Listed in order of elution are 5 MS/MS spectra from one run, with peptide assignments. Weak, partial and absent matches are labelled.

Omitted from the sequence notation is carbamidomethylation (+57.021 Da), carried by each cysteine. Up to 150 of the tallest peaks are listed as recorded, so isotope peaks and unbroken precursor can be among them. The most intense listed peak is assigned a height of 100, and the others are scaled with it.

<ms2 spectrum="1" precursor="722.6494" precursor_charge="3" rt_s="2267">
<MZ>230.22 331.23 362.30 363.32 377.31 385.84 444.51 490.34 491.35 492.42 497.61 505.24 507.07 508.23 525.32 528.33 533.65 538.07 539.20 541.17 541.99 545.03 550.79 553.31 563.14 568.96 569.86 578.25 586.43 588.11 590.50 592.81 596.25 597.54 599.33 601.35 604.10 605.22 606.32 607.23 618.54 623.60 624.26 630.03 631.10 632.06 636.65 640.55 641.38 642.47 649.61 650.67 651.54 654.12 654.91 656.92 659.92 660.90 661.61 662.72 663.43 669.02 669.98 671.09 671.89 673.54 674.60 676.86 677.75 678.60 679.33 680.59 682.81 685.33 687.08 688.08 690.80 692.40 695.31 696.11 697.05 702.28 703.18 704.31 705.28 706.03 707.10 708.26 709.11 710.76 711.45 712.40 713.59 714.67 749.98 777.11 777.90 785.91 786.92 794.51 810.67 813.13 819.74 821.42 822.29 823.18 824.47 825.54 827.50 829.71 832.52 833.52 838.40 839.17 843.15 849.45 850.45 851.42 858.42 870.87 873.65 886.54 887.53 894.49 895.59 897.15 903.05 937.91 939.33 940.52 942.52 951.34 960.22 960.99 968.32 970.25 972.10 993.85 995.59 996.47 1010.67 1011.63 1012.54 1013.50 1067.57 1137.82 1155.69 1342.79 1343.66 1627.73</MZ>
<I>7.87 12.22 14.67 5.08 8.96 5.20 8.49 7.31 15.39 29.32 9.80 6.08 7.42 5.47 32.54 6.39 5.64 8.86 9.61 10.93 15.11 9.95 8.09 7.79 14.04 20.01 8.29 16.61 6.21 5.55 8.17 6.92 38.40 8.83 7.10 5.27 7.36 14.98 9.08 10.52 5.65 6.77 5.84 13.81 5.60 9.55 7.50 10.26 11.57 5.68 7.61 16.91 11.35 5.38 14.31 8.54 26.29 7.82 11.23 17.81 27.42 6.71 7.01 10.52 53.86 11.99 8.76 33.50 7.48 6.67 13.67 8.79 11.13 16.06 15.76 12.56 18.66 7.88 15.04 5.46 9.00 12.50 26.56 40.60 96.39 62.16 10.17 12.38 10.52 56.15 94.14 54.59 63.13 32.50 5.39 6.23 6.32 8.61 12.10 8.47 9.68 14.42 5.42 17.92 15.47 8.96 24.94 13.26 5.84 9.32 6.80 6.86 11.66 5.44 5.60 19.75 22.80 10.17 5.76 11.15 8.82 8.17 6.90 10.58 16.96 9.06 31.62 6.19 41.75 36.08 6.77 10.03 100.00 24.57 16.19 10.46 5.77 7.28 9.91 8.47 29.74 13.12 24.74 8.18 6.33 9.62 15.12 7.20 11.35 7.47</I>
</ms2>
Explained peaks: 362.30 y3, 363.32 y3 M+1, 377.31 b3, 491.35 b4, 525.32 y4, 578.25 y5-H2O or y10^2, 596.25 y5, 605.22 b5, 671.89 b11^2, 702.28 b6-H2O, 711.45 y6, 712.40 y6 M+1, 785.91 b13^2, 821.42 b14^2 or a7, 824.47 y7, 825.54 y7 M+1, 838.40 y14^2, 849.45 b7, 895.59 y15^2, 903.05 b15^2, 939.33 y8, 960.22 b16^2, 1010.67 b17^2, 1012.54 b8, 1013.50 b8 M+1, 1067.57 y9
Hits:
1. TQFNNN[+0.9840]EYSQDLDAYNTK	0.40
2. TQFNN[+0.9840]NEYSQDLDAYNTK	0.30
3. TQFNNNEYSQ[+0.9840]DLDAYNTK	0.20
4. other	0.10
The fragments leave the site open.
Organism: Homo sapiens
Observed mass: 2164.926 Da

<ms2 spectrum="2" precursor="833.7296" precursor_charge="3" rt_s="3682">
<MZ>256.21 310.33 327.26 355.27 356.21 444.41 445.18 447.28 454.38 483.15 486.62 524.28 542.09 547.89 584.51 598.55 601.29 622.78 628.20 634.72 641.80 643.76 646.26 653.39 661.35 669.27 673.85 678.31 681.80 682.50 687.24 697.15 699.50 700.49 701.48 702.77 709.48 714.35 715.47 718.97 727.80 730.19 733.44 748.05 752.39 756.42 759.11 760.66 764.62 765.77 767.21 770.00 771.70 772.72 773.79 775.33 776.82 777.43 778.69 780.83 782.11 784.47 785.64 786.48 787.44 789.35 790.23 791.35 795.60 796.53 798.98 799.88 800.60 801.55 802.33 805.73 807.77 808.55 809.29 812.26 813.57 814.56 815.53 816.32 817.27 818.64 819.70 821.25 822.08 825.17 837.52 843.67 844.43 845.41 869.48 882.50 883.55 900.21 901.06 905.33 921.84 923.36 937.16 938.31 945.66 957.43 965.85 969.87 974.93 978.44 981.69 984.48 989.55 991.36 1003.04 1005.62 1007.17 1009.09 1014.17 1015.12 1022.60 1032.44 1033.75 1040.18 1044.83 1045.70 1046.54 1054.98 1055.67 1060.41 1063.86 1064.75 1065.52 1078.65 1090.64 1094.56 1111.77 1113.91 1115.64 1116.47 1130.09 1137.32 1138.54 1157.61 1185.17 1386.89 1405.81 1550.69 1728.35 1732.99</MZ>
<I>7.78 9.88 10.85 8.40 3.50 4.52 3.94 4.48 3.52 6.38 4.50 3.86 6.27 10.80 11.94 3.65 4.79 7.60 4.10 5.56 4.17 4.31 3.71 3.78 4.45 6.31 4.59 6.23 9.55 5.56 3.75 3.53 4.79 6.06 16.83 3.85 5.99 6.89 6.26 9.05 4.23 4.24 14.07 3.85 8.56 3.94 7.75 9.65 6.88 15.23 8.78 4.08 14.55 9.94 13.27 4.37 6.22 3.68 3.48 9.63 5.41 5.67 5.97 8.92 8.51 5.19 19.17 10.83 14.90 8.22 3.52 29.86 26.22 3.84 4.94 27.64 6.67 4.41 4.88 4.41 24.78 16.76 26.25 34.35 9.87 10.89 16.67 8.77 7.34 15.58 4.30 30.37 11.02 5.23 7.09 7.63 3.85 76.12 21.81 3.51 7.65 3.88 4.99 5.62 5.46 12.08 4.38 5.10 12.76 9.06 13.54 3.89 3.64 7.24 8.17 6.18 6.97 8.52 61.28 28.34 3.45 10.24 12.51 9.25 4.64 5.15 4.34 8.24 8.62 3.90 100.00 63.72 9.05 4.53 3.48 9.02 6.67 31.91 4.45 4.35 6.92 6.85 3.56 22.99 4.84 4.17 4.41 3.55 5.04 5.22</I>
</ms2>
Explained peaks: 256.21 b3-H2O, 355.27 b4-H2O, 454.38 b5-H2O, 547.89 y10^2, 700.49 b7, 771.70 y21^3, 795.60 b8-H2O, 796.53 b8-H2O M+1, 799.88 y14^2, 813.57 b8, 814.56 b8 M+1, 843.67 y15^2, 900.21 y16^2, 1014.17 y18^2, 1063.86 y19^2, 1094.56 y10
Hits:
1. ADSVVDLLSYNVQGSGETTYDHK selected as M+1	0.55
2. ADSVVDLLSYNVQ[+0.9840]GSGETTYDHK	0.10
3. ADSVVDLLSYN[+0.9840]VQGSGETTYDHK	0.10
4. other	0.25
Observed mass: 2498.167 Da (M+1 peak)

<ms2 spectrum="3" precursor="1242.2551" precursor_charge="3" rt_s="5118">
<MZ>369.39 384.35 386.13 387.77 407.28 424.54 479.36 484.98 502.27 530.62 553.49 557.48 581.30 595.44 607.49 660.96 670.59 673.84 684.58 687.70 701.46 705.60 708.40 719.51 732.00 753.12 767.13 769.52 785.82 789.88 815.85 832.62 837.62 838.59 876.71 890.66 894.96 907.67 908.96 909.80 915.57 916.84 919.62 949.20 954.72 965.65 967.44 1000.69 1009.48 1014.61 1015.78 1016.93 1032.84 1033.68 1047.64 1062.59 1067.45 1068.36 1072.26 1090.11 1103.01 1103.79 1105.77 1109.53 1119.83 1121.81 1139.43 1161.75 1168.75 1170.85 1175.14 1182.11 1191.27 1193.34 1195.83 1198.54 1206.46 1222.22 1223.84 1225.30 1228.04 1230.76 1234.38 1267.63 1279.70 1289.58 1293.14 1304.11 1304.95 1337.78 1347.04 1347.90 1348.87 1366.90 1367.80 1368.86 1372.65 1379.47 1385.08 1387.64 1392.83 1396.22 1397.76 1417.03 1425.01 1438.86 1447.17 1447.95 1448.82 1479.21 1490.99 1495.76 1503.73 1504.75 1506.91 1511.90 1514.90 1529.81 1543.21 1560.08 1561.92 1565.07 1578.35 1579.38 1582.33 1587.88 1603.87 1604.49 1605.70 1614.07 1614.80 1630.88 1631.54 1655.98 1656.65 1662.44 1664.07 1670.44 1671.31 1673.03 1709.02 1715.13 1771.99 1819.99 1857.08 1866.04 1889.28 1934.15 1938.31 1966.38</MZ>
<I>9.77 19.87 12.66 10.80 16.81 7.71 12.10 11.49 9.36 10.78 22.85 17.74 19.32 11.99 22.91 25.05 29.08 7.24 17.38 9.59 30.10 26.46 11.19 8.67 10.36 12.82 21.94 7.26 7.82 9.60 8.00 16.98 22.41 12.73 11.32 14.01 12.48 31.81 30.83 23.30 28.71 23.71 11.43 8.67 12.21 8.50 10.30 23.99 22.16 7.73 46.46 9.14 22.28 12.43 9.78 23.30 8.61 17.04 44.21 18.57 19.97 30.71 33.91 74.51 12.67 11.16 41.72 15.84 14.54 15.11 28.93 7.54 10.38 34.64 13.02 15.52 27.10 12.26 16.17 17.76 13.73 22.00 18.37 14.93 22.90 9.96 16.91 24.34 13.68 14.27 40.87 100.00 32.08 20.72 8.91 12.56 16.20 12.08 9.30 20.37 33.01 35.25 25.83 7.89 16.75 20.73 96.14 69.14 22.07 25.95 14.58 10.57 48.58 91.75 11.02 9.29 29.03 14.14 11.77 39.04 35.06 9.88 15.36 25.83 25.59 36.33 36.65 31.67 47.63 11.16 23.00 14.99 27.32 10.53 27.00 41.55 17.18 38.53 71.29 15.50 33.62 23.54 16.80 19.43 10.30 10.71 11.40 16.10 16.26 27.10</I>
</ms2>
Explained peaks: 386.13 y3, 719.51 b6, 815.85 y14^2, 832.62 b7, 907.67 y8, 908.96 y16^2, 915.57 b8-H2O, 1014.61 b9-H2O, 1105.77 y10, 1182.11 y31-H2O^3, 1347.04 y23^2, 1447.17 y25^2, 1503.73 y26^2, 1504.75 b26-H2O^2, 1506.91 b13, 1529.81 y13, 1560.08 y27^2, 1578.35 b27^2, 1603.87 y28^2, 1614.07 b28^2, 1630.88 y14, 1670.44 b29^2
Hits:
1. YFAHSILTVSEEEWN[+0.9840]TGETYTCVVAHEALPNR	0.65
2. other	0.35
Observed mass: 3723.743 Da

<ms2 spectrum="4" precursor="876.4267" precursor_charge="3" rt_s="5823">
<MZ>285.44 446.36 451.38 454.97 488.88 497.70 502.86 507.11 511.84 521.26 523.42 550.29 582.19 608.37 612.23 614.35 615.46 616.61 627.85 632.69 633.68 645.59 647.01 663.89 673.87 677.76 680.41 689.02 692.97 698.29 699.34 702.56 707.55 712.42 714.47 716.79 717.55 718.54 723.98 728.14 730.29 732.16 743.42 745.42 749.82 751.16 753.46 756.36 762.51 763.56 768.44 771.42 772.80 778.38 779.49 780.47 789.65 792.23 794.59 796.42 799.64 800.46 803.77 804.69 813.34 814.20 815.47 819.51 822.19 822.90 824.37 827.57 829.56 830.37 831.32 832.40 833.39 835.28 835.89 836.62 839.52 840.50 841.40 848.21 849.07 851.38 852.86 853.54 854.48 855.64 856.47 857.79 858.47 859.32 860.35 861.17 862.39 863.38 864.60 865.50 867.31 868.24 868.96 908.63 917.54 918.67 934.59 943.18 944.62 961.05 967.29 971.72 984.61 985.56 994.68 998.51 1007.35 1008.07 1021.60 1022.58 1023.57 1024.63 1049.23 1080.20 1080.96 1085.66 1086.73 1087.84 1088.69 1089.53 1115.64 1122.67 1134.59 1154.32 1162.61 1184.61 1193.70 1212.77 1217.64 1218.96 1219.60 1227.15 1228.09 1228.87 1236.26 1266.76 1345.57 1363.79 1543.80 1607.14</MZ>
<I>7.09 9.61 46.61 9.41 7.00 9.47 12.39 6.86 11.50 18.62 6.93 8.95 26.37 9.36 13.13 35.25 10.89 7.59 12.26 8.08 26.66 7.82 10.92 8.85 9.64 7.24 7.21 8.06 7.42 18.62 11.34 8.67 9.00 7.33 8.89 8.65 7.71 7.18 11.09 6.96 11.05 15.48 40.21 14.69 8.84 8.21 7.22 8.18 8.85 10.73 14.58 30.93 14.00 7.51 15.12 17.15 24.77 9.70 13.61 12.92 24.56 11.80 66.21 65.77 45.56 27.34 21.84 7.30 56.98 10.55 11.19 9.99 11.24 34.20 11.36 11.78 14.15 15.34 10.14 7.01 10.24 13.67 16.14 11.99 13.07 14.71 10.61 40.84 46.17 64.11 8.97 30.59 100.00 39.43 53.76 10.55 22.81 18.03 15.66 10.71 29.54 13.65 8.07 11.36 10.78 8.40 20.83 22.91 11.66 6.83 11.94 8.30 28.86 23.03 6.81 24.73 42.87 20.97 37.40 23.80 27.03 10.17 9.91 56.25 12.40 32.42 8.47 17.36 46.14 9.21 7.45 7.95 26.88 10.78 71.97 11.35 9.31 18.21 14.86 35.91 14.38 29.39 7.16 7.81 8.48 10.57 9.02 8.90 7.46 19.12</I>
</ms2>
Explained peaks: 451.38 y3, 454.97 b8^2, 614.35 y4, 615.46 y4 M+1, 633.68 b11^2, 743.42 y5, 771.42 b13^2, 794.59 b7 or y12-H2O^2, 803.77 y12^2, 822.19 b14^2, 854.48 y6-NH3, 860.35 y13^2, 984.61 y7, 985.56 y7 M+1, 1007.35 b17^2, 1021.60 b9, 1022.58 b9 M+1, 1085.66 y8 or y17^2, 1088.69 b18^2
Hits:
1. NQDVHSINLPFFETLQEYFER selected as M+1	0.25
2. NQDVHSINLPFFETLQ[+0.9840]EYFER	0.20
3. NQDVHSIN[+0.9840]LPFFETLQEYFER	0.20
4. N[+0.9840]QDVHSINLPFFETLQEYFER	0.05
5. other	0.30
Observed mass: 2626.258 Da (M+1 peak)

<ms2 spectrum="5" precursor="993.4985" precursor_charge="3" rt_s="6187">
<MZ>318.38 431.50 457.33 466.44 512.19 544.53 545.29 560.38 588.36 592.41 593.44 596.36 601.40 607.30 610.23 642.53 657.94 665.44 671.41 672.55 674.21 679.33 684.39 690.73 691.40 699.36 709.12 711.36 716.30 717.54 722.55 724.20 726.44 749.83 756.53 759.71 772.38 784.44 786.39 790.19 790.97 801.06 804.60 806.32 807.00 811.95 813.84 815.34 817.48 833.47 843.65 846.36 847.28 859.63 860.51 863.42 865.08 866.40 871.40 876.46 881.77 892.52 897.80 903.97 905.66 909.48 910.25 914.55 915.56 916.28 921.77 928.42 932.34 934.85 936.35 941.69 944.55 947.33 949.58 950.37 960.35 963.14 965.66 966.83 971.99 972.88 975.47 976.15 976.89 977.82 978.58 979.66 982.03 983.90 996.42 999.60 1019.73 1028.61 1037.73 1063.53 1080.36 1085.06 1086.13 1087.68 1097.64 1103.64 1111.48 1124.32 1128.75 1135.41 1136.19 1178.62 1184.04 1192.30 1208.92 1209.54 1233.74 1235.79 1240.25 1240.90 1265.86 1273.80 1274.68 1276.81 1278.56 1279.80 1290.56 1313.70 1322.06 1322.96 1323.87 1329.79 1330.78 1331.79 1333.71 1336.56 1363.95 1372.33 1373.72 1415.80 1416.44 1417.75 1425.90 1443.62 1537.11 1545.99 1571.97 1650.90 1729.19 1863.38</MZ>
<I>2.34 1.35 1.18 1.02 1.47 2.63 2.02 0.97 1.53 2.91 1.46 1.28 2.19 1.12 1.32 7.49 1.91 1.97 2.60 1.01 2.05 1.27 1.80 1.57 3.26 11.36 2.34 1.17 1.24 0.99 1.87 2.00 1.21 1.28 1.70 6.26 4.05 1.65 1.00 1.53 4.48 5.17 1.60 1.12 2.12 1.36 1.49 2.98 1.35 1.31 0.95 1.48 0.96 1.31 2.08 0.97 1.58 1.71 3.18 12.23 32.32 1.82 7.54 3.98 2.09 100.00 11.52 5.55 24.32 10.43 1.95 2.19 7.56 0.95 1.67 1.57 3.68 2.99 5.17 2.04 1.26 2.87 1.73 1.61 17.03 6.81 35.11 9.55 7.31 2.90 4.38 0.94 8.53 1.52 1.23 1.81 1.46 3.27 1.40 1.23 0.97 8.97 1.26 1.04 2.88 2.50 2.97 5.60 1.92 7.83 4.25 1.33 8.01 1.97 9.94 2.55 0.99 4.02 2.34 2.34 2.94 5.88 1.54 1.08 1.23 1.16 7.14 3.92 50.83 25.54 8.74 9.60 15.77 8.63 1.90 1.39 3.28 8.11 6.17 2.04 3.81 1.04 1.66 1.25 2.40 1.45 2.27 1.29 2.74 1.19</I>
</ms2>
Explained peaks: no assignments
Hits: none found
Observed mass: 2977.474 Da

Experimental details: Origin (species): Homo sapiens. The study asks which serum proteins travel with IgA1 in circulating immune complexes in IgA nephropathy. Serum IgA1 from patients and healthy controls was purified and separated by size exclusion chromatography into three molecular forms: immune complexes, polymeric IgA1 and monomeric IgA1. Each form was proteolytically digested and its proteome profiled by LC-MS. Conditions of this sample: material: blood serum. The protease here was trypsin. The mass spectrometer used for acquisition was LTQ Orbitrap Velos. MS2 resolution: low (0.5 m/z tolerance).